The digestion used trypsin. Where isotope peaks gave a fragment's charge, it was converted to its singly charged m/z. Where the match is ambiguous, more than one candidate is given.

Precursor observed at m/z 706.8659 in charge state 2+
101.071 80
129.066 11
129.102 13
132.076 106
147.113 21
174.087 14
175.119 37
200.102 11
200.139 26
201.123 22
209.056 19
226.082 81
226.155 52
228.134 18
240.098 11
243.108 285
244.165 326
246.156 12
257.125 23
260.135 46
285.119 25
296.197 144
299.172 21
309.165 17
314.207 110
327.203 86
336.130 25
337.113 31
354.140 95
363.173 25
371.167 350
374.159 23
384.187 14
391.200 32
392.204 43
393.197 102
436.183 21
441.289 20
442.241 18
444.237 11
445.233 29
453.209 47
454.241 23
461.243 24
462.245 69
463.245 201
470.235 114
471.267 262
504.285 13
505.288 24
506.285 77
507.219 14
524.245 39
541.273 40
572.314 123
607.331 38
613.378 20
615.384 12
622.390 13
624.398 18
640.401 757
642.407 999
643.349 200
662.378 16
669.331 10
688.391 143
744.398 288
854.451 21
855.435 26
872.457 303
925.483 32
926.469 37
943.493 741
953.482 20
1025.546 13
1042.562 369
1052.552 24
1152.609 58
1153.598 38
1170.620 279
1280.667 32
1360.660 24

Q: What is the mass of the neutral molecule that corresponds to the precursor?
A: Mass (neutral) 1411.717 Da, computed as (m/z − 1.00728) × 2.

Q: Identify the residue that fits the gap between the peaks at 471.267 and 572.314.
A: The gap comes to 101.047. The residue that fits is threonine (T), residue mass 101.048.

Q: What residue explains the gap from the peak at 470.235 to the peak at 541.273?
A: Observed difference: 71.038. Matching residue: alanine (A). Residue mass: 71.037.

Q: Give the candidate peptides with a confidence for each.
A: NQQVAQTATPQAR, very high, 99%

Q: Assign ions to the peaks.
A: imm. Q (101.071); y1 (175.119); int. AQ (200.102); int. QV-CO (200.139); b2-NH3 (226.082); int. QV (228.134); b2 (243.108); y2 (246.156); int. QQ (257.125); int. QVA (299.172); b3-NH3 (354.140); b3 (371.167); a4 (442.241); b4-NH3 (453.209); y4-NH3 (454.241); y9-H2O^2 (463.245); b4 (470.235); y4 (471.267); b5-NH3 (524.245); b5 (541.273); y5 (572.314); y6 (643.349); b6 (669.331); y7 (744.398); y8-H2O (854.451); y8-NH3 (855.435); y8 (872.457); y9-H2O (925.483); y9-NH3 (926.469); y9 (943.493); y10 (1042.562); y11-H2O (1152.609); y11-NH3 (1153.598); y11 (1170.620); y12-H2O (1280.667)

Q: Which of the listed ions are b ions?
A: b2, b3, b4, b5 and b6.

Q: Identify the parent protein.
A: Uncharacterized transmembrane protein DDB_G0289901-like (LOC104223387, A0A1U7WEP7, Nicotiana sylvestris), residues 309 to 321; number of other genes with the same peptide: 1.